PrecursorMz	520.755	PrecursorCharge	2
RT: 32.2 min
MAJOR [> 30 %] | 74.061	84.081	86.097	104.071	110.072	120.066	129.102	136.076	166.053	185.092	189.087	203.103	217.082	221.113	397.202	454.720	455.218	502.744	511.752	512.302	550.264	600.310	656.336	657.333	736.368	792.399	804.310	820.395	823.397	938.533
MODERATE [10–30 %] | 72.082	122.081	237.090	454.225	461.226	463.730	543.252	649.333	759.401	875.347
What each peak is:
mz,ion
120.066,y1
221.113,y2
600.310,b5
657.333,b6
820.395,b7
461.226,b8++
203.103,y2-H2O
792.399,a7
511.752,p-H2O++
72.082,Imm-V
74.061,Imm-T
136.076,Imm-Y
Best match: RESVQGYTT
Match confidence: high
Modifications: none
Monoisotopic mass: 1039.4934 Da
Matched intensity: 32%
Bonds covered: 4 of 8
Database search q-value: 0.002
Protein's organism: Homo sapiens

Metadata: The origin of the sample is Homo sapiens. The sample: strain: HMy2.C1R transfected with HLA-B*40:02; material: B lymphoblastoid cells; extract: HLA class I-bound peptides (W6/32 immunoaffinity, acid elution). The spectra come from peptides that were not subjected to protease digestion. The instrument in this experiment was Q Exactive; ions were fragmented by HCD.